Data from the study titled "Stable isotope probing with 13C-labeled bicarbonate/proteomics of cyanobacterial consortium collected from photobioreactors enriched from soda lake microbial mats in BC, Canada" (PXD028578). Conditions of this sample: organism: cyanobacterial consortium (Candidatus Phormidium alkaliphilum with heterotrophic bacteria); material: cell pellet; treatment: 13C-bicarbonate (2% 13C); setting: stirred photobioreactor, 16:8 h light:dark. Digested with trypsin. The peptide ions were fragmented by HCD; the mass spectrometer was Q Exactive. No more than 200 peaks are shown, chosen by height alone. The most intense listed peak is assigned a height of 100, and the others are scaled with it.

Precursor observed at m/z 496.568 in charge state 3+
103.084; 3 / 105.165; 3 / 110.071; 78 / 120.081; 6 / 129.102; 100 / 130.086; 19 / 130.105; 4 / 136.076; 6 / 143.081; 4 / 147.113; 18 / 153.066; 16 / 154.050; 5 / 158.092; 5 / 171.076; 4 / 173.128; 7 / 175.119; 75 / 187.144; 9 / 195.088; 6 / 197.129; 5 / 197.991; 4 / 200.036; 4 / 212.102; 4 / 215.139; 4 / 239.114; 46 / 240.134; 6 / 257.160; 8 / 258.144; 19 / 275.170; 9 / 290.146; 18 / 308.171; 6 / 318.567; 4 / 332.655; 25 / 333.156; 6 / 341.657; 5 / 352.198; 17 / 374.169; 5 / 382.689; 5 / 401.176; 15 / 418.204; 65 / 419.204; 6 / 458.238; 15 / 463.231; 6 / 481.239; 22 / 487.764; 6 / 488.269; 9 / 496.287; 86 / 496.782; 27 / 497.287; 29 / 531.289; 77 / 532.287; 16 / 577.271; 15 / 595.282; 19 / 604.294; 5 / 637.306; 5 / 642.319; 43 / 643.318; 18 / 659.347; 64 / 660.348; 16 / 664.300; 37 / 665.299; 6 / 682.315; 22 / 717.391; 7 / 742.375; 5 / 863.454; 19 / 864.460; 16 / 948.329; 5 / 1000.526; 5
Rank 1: HTIENSM[Oxidation]QLQDR (prob. 99%)
Modified residues: oxidation on M7; Elemental formula: C59H98N20O23S; Share of listed intensity explained: 59%; Cleavages seen: 10 of 11
Explained peaks:
  175.119 y1
  290.146 y2
  418.204 y3
  531.289 y4
  659.347 y5
  239.114 b2
  352.198 b3
  481.239 b4
  595.282 b5
  682.315 b6
  341.657 b6^2+
  158.092 y1-17
  401.176 y3-17
  642.319 y5-17
  463.231 b4-18
  577.271 b5-18
  664.300 b6-18
  332.655 b6-18^2+
  187.144 internal-TI-28
  197.129 internal-TI-18
  215.139 internal-TI
  110.071 immonium H
  333.156 b6-18^2+ isotope
  419.204 y3 isotope
  532.287 y4 isotope
  643.318 y5-17 isotope
  660.348 y5 isotope
  665.299 b6-18 isotope